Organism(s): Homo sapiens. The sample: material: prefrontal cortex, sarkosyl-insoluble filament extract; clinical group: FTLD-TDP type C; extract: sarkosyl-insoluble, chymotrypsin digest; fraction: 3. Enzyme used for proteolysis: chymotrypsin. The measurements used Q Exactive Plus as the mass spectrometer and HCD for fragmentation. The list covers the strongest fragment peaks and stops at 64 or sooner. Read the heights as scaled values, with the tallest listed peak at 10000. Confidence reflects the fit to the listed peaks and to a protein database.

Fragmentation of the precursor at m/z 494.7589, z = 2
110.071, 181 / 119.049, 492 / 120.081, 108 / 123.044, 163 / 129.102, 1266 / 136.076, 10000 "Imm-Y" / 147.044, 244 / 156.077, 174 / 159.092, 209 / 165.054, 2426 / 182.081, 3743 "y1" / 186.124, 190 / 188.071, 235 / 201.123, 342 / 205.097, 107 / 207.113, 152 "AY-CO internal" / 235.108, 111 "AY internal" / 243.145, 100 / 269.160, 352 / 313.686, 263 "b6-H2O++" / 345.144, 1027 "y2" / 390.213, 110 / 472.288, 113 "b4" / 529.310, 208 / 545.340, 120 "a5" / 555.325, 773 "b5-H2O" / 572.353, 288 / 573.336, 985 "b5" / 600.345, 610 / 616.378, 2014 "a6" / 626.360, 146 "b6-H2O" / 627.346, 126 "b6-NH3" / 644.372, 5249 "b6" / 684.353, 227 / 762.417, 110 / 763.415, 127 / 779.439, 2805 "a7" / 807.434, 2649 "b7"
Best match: RTITTAYY [high]
Monoisotopic mass: 987.5025 Da
Residues the ladder does not order: R1-T4